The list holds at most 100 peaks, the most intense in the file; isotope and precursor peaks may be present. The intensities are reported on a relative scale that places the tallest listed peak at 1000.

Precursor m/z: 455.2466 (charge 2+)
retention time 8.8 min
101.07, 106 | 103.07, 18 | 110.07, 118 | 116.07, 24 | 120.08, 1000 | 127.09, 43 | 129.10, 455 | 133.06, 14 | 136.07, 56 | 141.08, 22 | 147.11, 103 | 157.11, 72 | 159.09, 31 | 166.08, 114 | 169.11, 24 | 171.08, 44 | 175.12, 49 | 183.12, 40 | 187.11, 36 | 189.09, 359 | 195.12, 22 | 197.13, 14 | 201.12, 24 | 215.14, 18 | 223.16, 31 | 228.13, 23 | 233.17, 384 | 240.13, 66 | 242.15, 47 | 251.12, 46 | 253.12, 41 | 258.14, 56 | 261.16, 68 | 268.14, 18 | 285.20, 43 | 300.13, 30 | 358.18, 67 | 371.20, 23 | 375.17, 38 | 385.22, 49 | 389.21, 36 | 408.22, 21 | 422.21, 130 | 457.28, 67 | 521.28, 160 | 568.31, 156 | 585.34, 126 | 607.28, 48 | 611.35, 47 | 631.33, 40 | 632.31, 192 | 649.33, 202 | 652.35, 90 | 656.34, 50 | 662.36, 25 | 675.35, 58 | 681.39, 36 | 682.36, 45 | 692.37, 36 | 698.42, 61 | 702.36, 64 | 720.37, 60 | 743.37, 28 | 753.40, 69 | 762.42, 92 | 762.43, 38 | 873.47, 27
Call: no reliable match
Precursor neutral mass: 908.479 Da

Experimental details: The digest was prepared with trypsin.